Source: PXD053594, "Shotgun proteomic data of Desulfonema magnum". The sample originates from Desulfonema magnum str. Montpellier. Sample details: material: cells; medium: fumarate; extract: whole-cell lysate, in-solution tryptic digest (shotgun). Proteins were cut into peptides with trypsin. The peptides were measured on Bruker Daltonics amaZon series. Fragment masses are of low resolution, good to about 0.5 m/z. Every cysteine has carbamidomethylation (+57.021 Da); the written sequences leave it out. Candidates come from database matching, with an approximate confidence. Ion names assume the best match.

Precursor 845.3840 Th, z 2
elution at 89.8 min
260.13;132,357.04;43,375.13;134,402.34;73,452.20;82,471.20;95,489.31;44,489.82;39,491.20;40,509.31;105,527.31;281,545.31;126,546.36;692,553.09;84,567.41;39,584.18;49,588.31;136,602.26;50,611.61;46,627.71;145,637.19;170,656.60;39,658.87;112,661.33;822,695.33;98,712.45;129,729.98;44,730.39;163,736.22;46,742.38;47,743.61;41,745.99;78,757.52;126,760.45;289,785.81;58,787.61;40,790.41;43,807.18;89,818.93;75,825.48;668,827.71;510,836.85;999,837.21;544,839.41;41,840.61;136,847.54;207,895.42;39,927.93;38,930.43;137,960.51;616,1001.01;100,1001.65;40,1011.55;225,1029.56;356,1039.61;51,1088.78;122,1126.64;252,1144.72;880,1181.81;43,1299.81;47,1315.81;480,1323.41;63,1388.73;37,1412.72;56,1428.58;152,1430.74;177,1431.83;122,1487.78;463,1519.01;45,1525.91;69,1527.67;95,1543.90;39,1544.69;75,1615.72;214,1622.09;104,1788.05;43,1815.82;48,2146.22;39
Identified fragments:
489.31,y4
546.36,y5
661.33,y6
760.45,y7
847.54,y8
960.51,y9
1088.78,y10
1315.81,y13
1487.78,y15
375.13,b4
545.31,b6
602.26,b7
730.39,b8
930.43,b10
1029.56,b11
1144.72,b12
1543.90,b16
471.20,y4-H2O
742.38,y7-H2O
357.04,b4-H2O
527.31,b6-H2O
584.18,b7-H2O
712.45,b8-H2O
825.48,b9-H2O
1011.55,b11-H2O
1126.64,b12-H2O
1525.91,b16-H2O
1001.65,a11
260.13,b3 or y2
1430.74,y14 or b15
836.85,precursor-H2O^2+
Suggested sequence: SDGDGLGQISVDGNDIK, high
Chemical formula: C68H112N20O30 | Intensity explained: 66% | Bond coverage: 11 of 16 | Organism: Desulfonema magnum